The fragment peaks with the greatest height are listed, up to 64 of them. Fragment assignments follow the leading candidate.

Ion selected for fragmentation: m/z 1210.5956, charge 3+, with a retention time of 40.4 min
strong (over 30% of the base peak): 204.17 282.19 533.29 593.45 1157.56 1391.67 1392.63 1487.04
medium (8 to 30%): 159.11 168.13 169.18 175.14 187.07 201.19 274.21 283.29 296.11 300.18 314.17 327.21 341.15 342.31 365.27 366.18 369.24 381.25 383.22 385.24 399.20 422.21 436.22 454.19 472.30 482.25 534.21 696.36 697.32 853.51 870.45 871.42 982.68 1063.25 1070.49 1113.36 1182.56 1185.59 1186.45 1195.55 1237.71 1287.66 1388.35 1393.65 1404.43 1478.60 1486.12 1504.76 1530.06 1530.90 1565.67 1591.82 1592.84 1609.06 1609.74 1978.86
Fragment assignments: {"159.11": "a2+", "175.14": "y1+", "187.07": "b2+", "282.19": "b3-H2O+", "300.18": "b3+", "436.22": "y4+", "472.30": "a5+", "482.25": "b5-H2O+", "533.29": "y5+", "534.21": "y5+ M+1", "696.36": "y6+", "870.45": "y8+", "871.42": "y8+ M+1", "1070.49": "y10+", "1113.36": "y21++", "1157.56": "y11+", "1185.59": "y22-H2O++", "1287.66": "y24++", "1391.67": "y13+", "1392.63": "y13+ M+1", "1487.04": "y28++", "1504.76": "y14+ or b15+", "1530.06": "y29++", "1565.67": "y30++", "1591.82": "y15+", "1609.74": "y31++", "1978.86": "y19+"}
ID: VSILSASPVSDVSYVFGSN(deam)QSLPHSSLSSYPSSSR 55%; alternatively VSILSASPVSDVSYVFGSNQ(deam)SLPHSSLSSYPSSSR 30%
Localization is not certain.
Protein match: Tensin-4 (Tns4, Q8BZ33) | Protein's organism: Mus musculus | Observed mass: 3628.765 Da

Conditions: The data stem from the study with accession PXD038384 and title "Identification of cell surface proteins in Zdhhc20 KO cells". Biological source: Mus musculus. Conditions of this sample: material: pancreatic cancer cells; genotype: wild type (parental); extract: cell surface biotinylation enrichment. Peptides were produced with trypsin as the protease. The measurements used Orbitrap Fusion Lumos as the mass spectrometer and HCD for fragmentation. Fragment masses are of low resolution, good to about 0.5 m/z.